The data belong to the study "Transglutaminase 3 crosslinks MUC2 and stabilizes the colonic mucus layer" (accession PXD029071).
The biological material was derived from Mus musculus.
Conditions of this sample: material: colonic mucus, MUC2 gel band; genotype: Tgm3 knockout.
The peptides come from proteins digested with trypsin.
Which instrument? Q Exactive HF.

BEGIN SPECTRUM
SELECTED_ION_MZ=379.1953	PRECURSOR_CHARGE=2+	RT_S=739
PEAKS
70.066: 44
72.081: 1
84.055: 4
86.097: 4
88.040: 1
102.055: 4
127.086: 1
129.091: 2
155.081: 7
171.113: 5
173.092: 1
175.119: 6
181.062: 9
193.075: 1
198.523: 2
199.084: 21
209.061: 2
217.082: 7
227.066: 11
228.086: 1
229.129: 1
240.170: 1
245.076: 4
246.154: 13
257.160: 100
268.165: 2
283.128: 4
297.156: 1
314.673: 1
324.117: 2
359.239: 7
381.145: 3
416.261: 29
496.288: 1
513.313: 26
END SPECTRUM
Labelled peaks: 175.12 y(1), 246.15 y(2), 359.24 y(3), 416.26 y(4), 513.31 y(5), 257.16 y(5)(2+), 314.67 y(6)(2+), 245.08 b(2), 229.13 y(2)-NH3, 496.29 y(5)-NH3, 227.07 b(2)-H2O, 324.12 b(3)-H2O, 102.06 a(1), 217.08 a(2), 127.09 internal PG-CO, 155.08 internal PG, 171.11 internal GL, 268.17 internal PGL, 70.07 imm(P), 86.10 imm(L/I), 88.04 imm(D)
First choice: EDPGLAR
Confidence in the match: 99%
Next best: nothing close
Elemental formula: C31H52N10O12
Calculated mass: 756.3766 Da
Precursor error: -0.8 ppm
Explained intensity: 84%
Backbone bonds with an ion: 6 of 6
Protein match: Dermcidin (DCD, P81605)
Location: 47-53
Specificity: one end was not made by the enzyme